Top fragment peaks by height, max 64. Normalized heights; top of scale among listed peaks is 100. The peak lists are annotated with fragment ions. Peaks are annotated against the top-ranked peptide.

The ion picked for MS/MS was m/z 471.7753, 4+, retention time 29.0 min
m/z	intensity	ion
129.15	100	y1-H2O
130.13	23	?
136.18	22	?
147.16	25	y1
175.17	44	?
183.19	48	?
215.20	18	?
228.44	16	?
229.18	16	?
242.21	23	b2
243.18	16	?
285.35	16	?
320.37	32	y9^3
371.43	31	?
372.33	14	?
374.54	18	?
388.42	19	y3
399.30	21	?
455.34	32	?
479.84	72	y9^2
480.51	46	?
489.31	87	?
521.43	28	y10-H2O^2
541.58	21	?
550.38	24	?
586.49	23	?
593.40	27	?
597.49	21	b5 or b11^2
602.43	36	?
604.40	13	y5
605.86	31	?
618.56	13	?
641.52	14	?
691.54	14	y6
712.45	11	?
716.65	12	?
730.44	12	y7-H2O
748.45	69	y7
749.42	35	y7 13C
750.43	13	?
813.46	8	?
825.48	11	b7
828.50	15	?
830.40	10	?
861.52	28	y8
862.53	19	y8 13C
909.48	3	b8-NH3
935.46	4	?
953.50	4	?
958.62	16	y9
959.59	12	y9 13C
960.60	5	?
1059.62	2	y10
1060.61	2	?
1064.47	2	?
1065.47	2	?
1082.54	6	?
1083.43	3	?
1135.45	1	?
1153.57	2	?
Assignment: LKEIINNTPLGSSELKK
Chance of being right: 0.99
Chemical formula: C83H146N22O27; Calculated monoisotopic mass: 1883.0728 Da; Precursor mass error: -0.4 ppm; Intensity explained: 42%; Bond coverage: 9 of 16; Protein's organism: Mus musculus; Measured neutral mass: 1883.072 Da; Stretches of unproven order: L1-K2, E3-N7, S13-E14, L15-K16

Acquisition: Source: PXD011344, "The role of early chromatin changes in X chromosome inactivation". Origin (species): Mus musculus. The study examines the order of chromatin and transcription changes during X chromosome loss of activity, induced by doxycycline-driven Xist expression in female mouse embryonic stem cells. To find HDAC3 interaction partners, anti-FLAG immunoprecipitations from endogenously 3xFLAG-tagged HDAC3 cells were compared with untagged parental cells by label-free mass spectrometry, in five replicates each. The sample: strain: TX1072 female embryonic stem cell line or derived clone; material: embryonic stem cell nuclear extract; extract: anti-FLAG immunoprecipitation, on-bead digest. Cleaved with trypsin. How were the spectra acquired? On Orbitrap Fusion, using HCD. Low-resolution MS/MS; allow 0.5 m/z on fragment masses.